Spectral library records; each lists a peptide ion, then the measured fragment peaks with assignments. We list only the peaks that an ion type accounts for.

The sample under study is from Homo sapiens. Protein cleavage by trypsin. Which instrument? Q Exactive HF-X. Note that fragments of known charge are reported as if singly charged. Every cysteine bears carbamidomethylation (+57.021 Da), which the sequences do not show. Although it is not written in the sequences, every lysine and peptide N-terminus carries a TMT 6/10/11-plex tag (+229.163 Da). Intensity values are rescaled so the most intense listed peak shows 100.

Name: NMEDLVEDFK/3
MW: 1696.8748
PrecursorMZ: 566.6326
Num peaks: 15
102.055 4 imm(E)
120.081 30 imm(F)
201.124 5 int. DL-CO
227.066 5 int. ED-H2O
229.118 3 int. DL
230.170 33 intact tag
245.077 2 int. ED
376.276 41 y1+
523.345 38 y2+
604.297 9 b3+
638.372 23 y3+
719.323 100 b4+
749.403 5 y4-H2O+
767.414 10 y4+
832.407 7 b5+
Posterior probability: 99%

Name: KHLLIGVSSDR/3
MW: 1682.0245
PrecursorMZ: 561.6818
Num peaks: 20
110.071 42 imm(H)
158.092 7 y1-NH3+
175.119 43 y1+
230.170 100 intact tag
559.434 8 a1+
587.429 11 b1+
620.300 20 y6+
696.492 26 a2+
724.487 49 b2+
733.385 15 y7+
809.577 24 a3+
837.571 53 b3+
846.467 19 y8+
922.660 8 a4+
950.656 36 b4+
959.552 6 y9+
1063.741 13 b5+
1096.611 7 y10+
1508.919 7 b10+
1683.035 83 prec+
Posterior probability: 99%

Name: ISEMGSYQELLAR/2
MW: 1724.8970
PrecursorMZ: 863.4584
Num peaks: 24
101.071 6 imm(Q)
136.076 20 imm(Y)
158.092 6 y1-NH3+
175.119 35 y1+
229.130 7 y2-NH3+
230.170 100 intact tag
246.156 9 y2+
315.259 31 a1+
343.254 45 b1+
430.287 12 b2+
472.325 16 y4+
559.330 17 b3+
690.370 8 b4+
747.394 7 b5+
834.422 14 b6+
979.477 5 b7-H2O+
997.486 10 b7+
1036.541 15 y9+
1125.545 4 b8+
1167.583 17 y10+
1254.583 23 b9+
1296.625 7 y11+
1367.670 15 b10+
1383.657 59 y12+
Posterior probability: 99%